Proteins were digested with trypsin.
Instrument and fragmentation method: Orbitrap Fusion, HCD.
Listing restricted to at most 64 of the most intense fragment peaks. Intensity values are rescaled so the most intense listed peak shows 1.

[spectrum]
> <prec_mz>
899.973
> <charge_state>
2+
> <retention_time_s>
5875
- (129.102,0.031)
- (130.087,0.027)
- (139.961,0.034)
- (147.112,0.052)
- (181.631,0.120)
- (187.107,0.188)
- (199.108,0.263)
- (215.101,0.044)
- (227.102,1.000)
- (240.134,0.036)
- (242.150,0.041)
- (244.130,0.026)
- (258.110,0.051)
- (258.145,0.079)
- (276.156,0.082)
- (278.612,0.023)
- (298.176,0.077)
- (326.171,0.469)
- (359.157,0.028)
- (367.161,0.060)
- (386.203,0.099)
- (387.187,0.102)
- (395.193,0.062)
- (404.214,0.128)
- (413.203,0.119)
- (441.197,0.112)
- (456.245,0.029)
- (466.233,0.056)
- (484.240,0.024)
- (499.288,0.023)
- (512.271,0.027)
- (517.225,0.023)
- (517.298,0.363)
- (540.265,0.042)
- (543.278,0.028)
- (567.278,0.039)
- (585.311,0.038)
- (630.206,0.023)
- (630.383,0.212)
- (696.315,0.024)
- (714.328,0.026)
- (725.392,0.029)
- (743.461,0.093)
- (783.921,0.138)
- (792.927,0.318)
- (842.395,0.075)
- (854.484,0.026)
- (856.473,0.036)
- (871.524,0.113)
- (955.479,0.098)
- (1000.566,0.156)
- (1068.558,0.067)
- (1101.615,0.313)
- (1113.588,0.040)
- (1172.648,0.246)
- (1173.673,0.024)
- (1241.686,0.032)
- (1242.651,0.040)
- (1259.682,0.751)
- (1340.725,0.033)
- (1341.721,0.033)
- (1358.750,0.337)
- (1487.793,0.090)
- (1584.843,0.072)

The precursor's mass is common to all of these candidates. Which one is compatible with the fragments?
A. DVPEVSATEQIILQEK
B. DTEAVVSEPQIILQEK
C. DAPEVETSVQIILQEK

Best fit: A

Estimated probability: 99%
Peaks accounted for: 147.11 is y1 +K, 276.16 is y2 +E, 404.21 is y3 +Q, 517.30 is y4 +L, 630.38 is y5 +I, 743.46 is y6 +I, 871.52 is y7 +Q, 1000.57 is y8 +E, 1101.62 is y9 +T, 1172.65 is y10 +A, 1259.68 is y11 +S, 1358.75 is y12 +V, 1487.79 is y13 +E, 1584.84 is y14 +P, 792.93 is y14 2+, 215.10 is b2 +DV, 441.20 is b4 +PE, 540.27 is b5 +V, 129.10 is y1-H2O, 130.09 is y1-NH3, 258.15 is y2-H2O, 386.20 is y3-H2O, 387.19 is y3-NH3, 499.29 is y4-H2O, 1242.65 is y11-NH3, 1341.72 is y12-NH3, 783.92 is y14-H2O 2+, 187.11 is a2, 413.20 is a4, 512.27 is a5, 199.11 is int PE-CO, 227.10 is int PE, 242.15 is int QI, 258.11 is int EQ, 326.17 is int VPE, 359.16 is int TEQ, 484.24 is int PEVSA